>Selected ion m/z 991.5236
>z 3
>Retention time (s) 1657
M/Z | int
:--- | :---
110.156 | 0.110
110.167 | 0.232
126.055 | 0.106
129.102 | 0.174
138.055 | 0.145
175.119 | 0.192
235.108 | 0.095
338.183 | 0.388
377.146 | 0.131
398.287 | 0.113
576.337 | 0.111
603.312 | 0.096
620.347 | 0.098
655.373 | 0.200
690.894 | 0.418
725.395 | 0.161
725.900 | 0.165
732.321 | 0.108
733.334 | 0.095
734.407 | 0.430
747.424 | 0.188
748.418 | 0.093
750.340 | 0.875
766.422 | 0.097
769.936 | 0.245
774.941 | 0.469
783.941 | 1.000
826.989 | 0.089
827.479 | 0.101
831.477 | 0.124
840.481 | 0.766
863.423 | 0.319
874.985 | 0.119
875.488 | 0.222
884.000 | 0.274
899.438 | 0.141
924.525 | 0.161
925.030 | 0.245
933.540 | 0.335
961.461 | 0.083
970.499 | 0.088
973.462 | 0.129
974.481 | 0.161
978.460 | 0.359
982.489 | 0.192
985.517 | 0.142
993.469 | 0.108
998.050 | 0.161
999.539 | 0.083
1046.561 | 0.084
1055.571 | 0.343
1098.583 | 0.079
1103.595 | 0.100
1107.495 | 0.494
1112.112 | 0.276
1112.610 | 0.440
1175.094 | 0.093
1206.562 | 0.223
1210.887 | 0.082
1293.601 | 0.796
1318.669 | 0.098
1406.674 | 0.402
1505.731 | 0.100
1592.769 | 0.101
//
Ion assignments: y1+ at 175.119, y2+ at 338.183, b3+ at 398.287, b9++ at 576.337, b11++ at 655.373, b12++ at 690.894, b13-H2O++ at 725.395, b13-NH3++ at 725.900, y6-H2O+ at 732.321, b13++ at 734.407, b6+ at 747.424, y6+ at 750.340, b14-H2O++ at 774.941, b14++ at 783.941, b15-H2O++ at 831.477, b15++ at 840.481, y7+ at 863.423, b16-H2O++ at 874.985, b16-NH3++ at 875.488, b16++ at 884.000, b17-H2O++ at 924.525, b17-NH3++ at 925.030, b17++ at 933.540, y8+ at 978.460, parent-H2O+++ at 985.517, b18++ at 998.050, b19-H2O++ at 1046.561, b19++ at 1055.571, b20-NH3++ at 1103.595, y9+ at 1107.495, b20++ at 1112.112, b20++ isotope at 1112.610, y10+ at 1206.562, y11+ at 1293.601, y12+ at 1406.674, y13+ at 1505.731, y14+ at 1592.769
Interpretation: KLRPHDKYLSAASVISVEDIPAEDYR
Probability: 99%
Other candidates: n/a
Theoretical neutral mass: 2971.5403 Da; Error: +2.9 ppm; Bond coverage: 15 of 25; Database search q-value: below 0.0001; Taxon: Akkermansia muciniphila; Measured neutral mass: 2971.549 Da

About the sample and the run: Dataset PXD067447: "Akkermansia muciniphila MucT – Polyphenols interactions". The sample under study is from Akkermansia muciniphila ATCC BAA-835. The sample: strain: MucT (ATCC BAA-835); material: cells; medium: basal medium; treatment: vehicle control; time: 12 h. Proteins were subjected to digestion with trypsin. Instrument = Orbitrap Exploris 480; fragmentation = HCD.